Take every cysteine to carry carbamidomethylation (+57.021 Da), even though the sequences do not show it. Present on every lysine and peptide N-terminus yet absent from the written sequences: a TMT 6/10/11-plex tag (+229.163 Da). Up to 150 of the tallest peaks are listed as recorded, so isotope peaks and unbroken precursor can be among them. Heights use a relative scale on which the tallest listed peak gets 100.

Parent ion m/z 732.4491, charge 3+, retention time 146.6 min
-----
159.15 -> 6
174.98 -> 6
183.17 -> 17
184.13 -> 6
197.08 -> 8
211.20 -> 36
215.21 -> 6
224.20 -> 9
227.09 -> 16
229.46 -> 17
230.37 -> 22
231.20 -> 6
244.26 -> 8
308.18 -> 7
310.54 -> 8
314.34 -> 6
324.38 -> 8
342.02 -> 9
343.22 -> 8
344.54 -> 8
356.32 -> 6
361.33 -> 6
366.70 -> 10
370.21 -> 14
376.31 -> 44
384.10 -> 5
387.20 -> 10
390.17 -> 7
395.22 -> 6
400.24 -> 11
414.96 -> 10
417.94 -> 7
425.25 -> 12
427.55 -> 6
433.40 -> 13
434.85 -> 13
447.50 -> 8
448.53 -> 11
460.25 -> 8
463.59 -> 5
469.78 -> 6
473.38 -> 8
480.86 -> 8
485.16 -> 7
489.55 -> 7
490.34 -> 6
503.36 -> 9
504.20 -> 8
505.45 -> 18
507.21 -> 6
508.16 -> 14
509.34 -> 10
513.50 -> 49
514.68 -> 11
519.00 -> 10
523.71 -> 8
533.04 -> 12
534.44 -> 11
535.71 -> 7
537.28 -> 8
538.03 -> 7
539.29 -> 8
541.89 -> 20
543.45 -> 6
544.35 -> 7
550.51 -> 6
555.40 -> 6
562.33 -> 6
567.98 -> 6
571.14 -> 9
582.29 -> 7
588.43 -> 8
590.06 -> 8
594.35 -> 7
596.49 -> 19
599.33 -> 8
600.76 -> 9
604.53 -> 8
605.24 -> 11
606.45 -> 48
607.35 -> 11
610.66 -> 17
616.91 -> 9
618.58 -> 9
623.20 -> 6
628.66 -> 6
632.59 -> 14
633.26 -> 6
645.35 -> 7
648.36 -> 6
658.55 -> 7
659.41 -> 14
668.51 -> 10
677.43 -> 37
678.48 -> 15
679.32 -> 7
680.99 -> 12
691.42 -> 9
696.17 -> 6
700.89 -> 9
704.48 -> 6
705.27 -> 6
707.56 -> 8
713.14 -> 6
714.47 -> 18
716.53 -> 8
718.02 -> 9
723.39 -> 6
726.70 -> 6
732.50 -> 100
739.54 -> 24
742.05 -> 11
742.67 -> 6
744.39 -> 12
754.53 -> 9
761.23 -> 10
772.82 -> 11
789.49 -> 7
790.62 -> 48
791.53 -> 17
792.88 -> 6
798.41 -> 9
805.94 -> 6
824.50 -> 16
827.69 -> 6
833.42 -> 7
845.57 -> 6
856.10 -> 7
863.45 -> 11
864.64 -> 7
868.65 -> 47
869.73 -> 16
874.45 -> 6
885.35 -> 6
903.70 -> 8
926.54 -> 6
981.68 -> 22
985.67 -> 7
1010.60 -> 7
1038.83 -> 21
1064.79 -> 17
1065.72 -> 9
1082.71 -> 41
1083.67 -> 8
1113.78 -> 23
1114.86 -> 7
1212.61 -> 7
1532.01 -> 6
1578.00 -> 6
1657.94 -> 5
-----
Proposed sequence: GLLPEELTPLILATQ[Deamidated]K
Conf.: 98%
Other candidates: n/a
Modified residues: deamidation on Q15
Elemental formula: C96[13C]8H177N19[15N]2O29
Calculated monoisotopic mass: 2194.3230 Da
Mass error: +1.1 ppm
Explained intensity: 30%
From protein: Electron transfer flavoprotein subunit alpha, mitochondrial (ETFA, P13804)
Residues: 86-101
Taxon: Homo sapiens
Neutral mass: 2194.325 Da
Order not fixed by the main ion series: G1-L3, P4-E5, P9-L10
Marked peaks: 376.31 y1, 505.45 y2, 513.50 b3, 514.68 b3 M+1, 541.89 b8^2+, 588.43 y3-H2O, 606.45 y3, 607.35 y3 M+1, 677.43 y4, 678.48 y4 M+1, 739.54 b5, 790.62 y5, 791.53 y5 M+1, 868.65 b6, 869.73 b6 M+1, 903.70 y6, 981.68 b7, 1082.71 b8, 1083.67 b8 M+1, 1113.78 y8, 1114.86 y8 M+1

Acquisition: The sample was taken from Homo sapiens. Digestion of the proteins employed trypsin. Spectra were acquired by HCD fragmentation; the instrument was Orbitrap Fusion. Expect fragment mass errors of up to 0.5 m/z.